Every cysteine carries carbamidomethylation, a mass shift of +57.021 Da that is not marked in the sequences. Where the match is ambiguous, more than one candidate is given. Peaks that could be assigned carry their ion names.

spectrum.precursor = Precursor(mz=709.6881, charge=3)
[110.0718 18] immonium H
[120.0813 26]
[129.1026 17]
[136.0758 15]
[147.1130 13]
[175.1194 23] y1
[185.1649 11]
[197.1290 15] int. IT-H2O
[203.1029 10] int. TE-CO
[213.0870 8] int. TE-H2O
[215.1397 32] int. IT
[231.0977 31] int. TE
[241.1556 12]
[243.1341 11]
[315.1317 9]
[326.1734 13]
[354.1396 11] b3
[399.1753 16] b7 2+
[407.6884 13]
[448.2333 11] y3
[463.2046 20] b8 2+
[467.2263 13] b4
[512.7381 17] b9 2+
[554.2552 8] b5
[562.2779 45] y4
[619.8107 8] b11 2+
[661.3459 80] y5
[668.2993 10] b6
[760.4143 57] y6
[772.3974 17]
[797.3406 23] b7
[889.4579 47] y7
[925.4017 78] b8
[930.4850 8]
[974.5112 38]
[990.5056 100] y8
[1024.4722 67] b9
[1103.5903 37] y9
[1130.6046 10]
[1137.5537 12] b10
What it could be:
1. DTHLSNEQVITEVVNCIR	99%
Mods: only the fixed ones | Theoretical neutral mass: 2126.0426 Da | Precursor mass error: -0.1 ppm | Matched intensity: 79% | Cleavages seen: 14 of 17 | Protein match: Uncharacterized protein LOC768150 (zgc:153642, Q08BI4) | Location: 73-90 | Taxon: Danio rerio

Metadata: Material from Danio rerio was analysed. Sample details: material: gastrointestinal tract. The proteins had been digested by trypsin. Recorded with HCD fragmentation (instrument: Q Exactive HF).